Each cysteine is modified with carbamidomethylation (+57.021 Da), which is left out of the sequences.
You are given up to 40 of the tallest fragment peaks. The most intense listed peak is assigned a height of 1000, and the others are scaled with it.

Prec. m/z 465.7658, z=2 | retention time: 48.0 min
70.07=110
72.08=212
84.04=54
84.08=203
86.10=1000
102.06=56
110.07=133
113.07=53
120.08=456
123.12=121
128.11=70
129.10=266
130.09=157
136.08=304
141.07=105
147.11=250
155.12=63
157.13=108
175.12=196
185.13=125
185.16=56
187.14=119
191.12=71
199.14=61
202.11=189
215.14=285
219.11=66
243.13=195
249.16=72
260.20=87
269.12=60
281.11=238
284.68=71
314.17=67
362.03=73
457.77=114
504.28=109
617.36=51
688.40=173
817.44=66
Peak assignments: immonium L/I 86.10 | a2 215.14 | y1 175.12 | b2 243.13 | y6 688.40 | y4 504.28 | b3 314.17 | y7 817.44 | immonium E 102.06 | immonium E-H2O 84.04 | y5 617.36
ID: IEALSLER, probability 80%; LEALESLR, probability 15%
The evidence is split between these peptides.
Neutral mass: 929.517 Da

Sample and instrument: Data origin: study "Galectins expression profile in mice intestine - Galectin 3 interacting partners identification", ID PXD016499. The origin of the sample is Mus musculus. Conditions of this sample: strain: C57BL/6; material: jejunum enterocytes. The proteins underwent trypsin digestion. Precursors were fragmented using HCD.